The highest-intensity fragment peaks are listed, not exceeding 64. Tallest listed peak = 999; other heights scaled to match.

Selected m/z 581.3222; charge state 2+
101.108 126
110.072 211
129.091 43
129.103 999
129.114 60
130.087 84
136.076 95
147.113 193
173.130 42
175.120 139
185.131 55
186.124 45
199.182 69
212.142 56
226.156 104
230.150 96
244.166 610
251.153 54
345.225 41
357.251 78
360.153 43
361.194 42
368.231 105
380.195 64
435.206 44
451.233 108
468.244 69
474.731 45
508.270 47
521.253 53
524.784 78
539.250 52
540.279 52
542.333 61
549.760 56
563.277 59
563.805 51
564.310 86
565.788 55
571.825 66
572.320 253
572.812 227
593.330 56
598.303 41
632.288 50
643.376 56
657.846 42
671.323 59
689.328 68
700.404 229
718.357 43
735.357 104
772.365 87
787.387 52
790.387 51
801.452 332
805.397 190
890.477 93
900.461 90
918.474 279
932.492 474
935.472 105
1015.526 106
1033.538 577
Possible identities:
1) KTMTGTGQLPK (prob. 99%)
PTMs: none
Intensity explained: 69%
Backbone bonds with an ion: 9 of 10
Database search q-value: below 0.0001
Protein match: Serine--tRNA ligase (serS, Q72FH6)
Location: 202-212
Neutral mass: 1160.630 Da
Interpreted peaks:
  129.103 y1-18
  244.166 y2
  1033.538 y10
  932.492 y9
  801.452 y8
  918.474 b9
  572.320 precursor-18^2+
  700.404 y7
  572.812 precursor-17^2+
  147.113 y1
  805.397 b8
  101.108 a1
  451.233 b9-17^2+
  1015.526 b10
  226.156 y2-18
  230.150 b2
  890.477 a9
  900.461 b9-18
  130.087 y1-17
  357.251 y3
  542.333 y5
  643.376 y6
  212.142 b2-18
  787.387 b8-18
  508.270 b10^2+
  361.194 b3

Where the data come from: Organisms in this study: Nitratidesulfovibrio vulgaris str. Hildenborough and Methanococcus maripaludis S2. The sample: material: whole cells; medium: CCMA medium, anaerobic, 37 °C; time: stationary phase. The protein sample was treated with trypsin for digestion. Precursors were fragmented using HCD; instrument: Orbitrap Exploris 480.